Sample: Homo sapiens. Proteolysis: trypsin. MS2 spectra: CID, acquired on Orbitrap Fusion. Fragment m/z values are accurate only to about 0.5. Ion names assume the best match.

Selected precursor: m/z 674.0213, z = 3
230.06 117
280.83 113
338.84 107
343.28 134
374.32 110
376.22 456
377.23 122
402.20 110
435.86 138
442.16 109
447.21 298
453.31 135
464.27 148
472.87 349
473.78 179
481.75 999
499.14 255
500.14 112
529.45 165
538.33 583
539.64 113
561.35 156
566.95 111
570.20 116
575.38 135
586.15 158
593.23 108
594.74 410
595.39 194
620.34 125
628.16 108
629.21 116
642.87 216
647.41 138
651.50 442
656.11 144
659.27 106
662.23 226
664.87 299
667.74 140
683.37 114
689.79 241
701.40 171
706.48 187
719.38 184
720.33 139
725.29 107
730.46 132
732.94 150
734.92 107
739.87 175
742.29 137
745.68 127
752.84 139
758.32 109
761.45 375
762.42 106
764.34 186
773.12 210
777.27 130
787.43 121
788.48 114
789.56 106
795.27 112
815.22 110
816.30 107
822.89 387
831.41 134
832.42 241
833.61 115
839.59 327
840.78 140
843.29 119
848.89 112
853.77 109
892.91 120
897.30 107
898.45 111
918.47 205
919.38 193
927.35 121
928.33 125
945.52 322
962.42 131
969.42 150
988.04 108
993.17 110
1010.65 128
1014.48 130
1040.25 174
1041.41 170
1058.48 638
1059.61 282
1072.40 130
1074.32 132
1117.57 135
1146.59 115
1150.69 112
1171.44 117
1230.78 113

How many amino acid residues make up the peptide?
It has 17 residues.

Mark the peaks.
y1 +K(+229.16) 376.22, y2 +A 447.21, y3 +N 561.35, y7 962.42, y7++ 481.75, y8++ +I 538.33, y9++ +L 594.74, y10++ +L 651.50, y11++ +Y 732.94, y12++ +G 761.45, y14++ +GV 839.59, b2 +ND 230.06, b5 +LGV 499.14, b8 +GYL 832.42, b9 +L 945.52, b10 +I 1058.48, b14++ 730.46, b15++ +N 787.43, b16++ +A 822.89, y4-NH3 659.27, y1 13C 377.23, b5 13C 500.14, b8 13C 833.61, b10 13C 1059.61

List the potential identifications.
NDLGVGYLLIGDNDNAK(+229.16) (99%)

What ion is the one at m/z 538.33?
m/z 538.33: y8++, the last 8 residues (IGDNDNAK), charge 2+.

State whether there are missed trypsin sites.
None.

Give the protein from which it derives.
Aspartyl/asparaginyl beta-hydroxylase (ASPH, Q12797), residues 458 to 474.